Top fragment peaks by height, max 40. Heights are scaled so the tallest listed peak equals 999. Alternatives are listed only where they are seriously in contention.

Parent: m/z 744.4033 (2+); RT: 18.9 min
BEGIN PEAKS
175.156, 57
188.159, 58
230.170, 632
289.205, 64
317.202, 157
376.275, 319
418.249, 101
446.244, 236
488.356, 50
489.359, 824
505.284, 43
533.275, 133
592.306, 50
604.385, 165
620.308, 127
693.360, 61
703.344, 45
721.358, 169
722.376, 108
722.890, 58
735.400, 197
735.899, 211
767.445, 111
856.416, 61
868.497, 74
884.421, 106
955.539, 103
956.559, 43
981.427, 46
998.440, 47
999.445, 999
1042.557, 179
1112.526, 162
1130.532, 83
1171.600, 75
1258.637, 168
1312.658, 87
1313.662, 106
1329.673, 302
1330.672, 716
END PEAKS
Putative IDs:
- [TMT6plex]-SESSTYDLK[TMT6plex], probability 99%
Mods: a TMT 6/10/11-plex tag on the N-terminus and a TMT 6/10/11-plex tag on K9 | Elemental formula: C59[13C]8H108N12[15N]2O23 | Theoretical neutral mass: 1486.7921 Da | Bonds covered: 8 of 8 | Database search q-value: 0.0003 | Stretches of unproven order: none
Assignments:
999.45: b7
489.36: y2
230.17: tag ion
376.28: y1
446.24: b2
735.90: parent-H2O++ M+1
735.40: parent-H2O++
1042.56: y7
721.36: b5
604.39: y3
1112.53: b8
317.20: b1
533.28: b3
620.31: b4
767.45: y4
884.42: b6
418.25: a2
1171.60: y8
868.50: y5
289.21: a1
693.36: a5
981.43: b7-H2O
703.34: b5-H2O
505.28: a3

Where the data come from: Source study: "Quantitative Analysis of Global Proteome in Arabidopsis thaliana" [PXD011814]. The sample was taken from Arabidopsis thaliana. The sample: material: seedling. Enzyme: trypsin. These are HCD spectra acquired on Q Exactive.